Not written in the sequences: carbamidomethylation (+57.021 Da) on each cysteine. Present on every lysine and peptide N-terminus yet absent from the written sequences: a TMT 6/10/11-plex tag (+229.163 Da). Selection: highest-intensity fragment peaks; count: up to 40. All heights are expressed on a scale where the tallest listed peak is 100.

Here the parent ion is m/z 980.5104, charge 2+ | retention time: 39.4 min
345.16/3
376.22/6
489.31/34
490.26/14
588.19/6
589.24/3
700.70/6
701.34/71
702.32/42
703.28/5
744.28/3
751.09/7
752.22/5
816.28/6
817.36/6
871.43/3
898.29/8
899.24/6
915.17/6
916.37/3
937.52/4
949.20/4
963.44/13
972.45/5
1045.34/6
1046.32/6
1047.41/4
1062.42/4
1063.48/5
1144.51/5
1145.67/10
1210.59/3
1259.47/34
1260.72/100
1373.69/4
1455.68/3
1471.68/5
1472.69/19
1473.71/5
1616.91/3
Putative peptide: DNEYFFVDPDLK [firm, 99%]
Calculated monoisotopic mass: 1959.0031 Da | Explained intensity: 50% | Backbone bonds with an ion: 8 of 11 | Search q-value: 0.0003 | Protein match: Tyrosine-protein phosphatase non-receptor type 13 (PTPN13, Q12923) | Location: 620-631 | Taxon: Homo sapiens | Precursor neutral mass: 1959.006 Da
Fragment matches: 376.22 is y1+ +K, 489.31 is y2+ +L, 701.34 is y4+ +PD, 816.28 is y5+ +D, 1062.42 is y7+ +FV, 345.16 is b1+ +D, 588.19 is b3+ +NE, 898.29 is b5+ +YF, 1045.34 is b6+ +F, 1144.51 is b7+ +V, 1259.47 is b8+ +D, 1471.68 is b10+ +PD, 490.26 is y2+ isotope, 702.32 is y4+ isotope

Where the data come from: The sample was prepared from Homo sapiens. Conditions of this sample: material: cells (streptavidin-enriched proximity-labeled proteins); genotype: doxycycline-inducible AT1R-APEX overexpression; extract: biotin-streptavidin enrichment; method: TMT multiplexed labeling, Orbitrap. The protease used was trypsin. How were the ions fragmented? By CID. Fragment m/z values are accurate only to about 0.5.